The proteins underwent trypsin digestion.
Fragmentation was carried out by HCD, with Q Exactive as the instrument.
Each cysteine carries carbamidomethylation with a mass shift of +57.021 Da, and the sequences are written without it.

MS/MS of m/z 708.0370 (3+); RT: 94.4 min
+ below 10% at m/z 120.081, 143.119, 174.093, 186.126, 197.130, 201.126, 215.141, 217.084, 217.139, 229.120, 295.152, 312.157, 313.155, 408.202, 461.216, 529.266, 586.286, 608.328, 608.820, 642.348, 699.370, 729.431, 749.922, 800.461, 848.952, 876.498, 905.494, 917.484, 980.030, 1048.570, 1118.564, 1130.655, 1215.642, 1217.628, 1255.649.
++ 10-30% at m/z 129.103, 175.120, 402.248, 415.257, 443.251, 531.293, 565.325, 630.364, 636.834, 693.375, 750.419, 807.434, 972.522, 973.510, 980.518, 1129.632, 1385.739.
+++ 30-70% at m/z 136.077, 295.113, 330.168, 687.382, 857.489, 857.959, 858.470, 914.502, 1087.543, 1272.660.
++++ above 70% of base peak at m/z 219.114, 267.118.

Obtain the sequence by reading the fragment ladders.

Neutral mass 2121.089 Da (precursor m/z 708.0370, 3+).

y ladder from the C-terminus, baseline water + proton = 19.018:
y1 175.120: +156.102 = R
y3 402.248: +227.128 = possibly A + R, or L/I + N, or Q + V (order not shown)
y4 531.293: +129.045 = E
y5 630.364: +99.071 = V
y6 687.382: +57.018 = G
y7 800.461: +113.079 = L/I
y8 857.489: +57.028 = G
y9 972.522: +115.033 = D
y10 1087.543: +115.021 = D
y11 1215.642: +128.099 = K
y12 1272.660: +57.018 = G
y13 1385.739: +113.079 = L/I
What is left from the last y ion to MH+: 736.36 = residues left unassigned

b series, reading in from the N-terminus, initial value a proton (1.007):
b2 295.113: +294.106 = possibly F + M(+15.99), or M + Y (order not shown)
b3 408.202: +113.089 = L/I

b 408.202 plus y 1385.739 differs from the neutral mass plus two protons by 329.16 = residues left unassigned

These steps get as far as {294.106}L{329.16}LGKDDGLGVE{227.128}R, leaving the gaps open. Each L may be isoleucine.

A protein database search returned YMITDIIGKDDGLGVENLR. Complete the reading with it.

- YM: calculated 294.104, observed 294.106
- TDI: calculated 329.159, observed 329.16
- NL: calculated 227.127, observed 227.128
Total: 2121.078 Da calculated, 2121.089 Da from the precursor.

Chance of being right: 0.99
Assigned peaks:
  136.077 imm. Y
  175.120 y1
  186.126 GK internal
  197.130 IT-H2O internal
  201.126 DI-CO internal
  215.141 IT internal
  217.084 TD internal
  229.120 DI internal
  267.118 a2
  295.113 b2
  312.157 ITD-H2O internal
  330.168 ITD internal
  402.248 y3
  408.202 b3
  443.251 ITDI internal
  531.293 y4
  608.328 y11++
  630.364 y5
  636.834 y12++
  687.382 y6
  693.375 y13++
  749.922 y14++
  750.419 y14++ M+1
  800.461 y7
  807.434 y15++
  848.952 y16-H2O++
  857.489 y8
  857.959 y16++
  905.494 y17-H2O++
  914.502 y17++
  972.522 y9
  980.030 y18++
  1087.543 y10
  1215.642 y11
  1255.649 y12-NH3
  1272.660 y12
  1385.739 y13